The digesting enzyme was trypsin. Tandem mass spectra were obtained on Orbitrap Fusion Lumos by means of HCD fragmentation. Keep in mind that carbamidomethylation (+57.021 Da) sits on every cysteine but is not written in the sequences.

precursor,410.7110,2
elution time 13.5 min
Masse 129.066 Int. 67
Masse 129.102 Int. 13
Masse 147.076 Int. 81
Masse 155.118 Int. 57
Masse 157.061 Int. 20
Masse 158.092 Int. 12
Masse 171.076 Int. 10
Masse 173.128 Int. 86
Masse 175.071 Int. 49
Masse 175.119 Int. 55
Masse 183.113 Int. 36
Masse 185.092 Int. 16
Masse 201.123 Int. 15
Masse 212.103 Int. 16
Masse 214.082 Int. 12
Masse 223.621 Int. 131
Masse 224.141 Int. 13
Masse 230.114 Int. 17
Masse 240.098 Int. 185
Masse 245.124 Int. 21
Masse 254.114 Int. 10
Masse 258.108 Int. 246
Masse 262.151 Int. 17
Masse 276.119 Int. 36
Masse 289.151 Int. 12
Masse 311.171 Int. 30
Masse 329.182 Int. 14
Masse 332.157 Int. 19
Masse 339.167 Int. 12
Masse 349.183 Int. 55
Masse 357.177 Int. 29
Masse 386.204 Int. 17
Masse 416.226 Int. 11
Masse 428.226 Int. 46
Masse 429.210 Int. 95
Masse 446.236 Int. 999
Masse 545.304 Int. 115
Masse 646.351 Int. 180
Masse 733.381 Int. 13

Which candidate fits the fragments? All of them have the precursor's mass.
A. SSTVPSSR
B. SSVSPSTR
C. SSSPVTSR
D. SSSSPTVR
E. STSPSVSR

A; SSTVPSSR.

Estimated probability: 99%
Fragment annotation: 147.076 (a2); 157.061 (b2-H2O); 158.092 (y1-NH3); 173.128 (internal-TV-CO); 175.071 (b2); 175.119 (y1); 183.113 (internal-TV-H2O); 185.092 (internal-PS); 201.123 (internal-TV); 223.621 (y4^2); 245.124 (y2-NH3); 258.108 (b3-H2O); 262.151 (y2); 276.119 (b3); 332.157 (y3-NH3); 349.183 (y3); 357.177 (b4-H2O); 428.226 (y4-H2O); 429.210 (y4-NH3); 446.236 (y4); 545.304 (y5); 646.351 (y6); 733.381 (y7)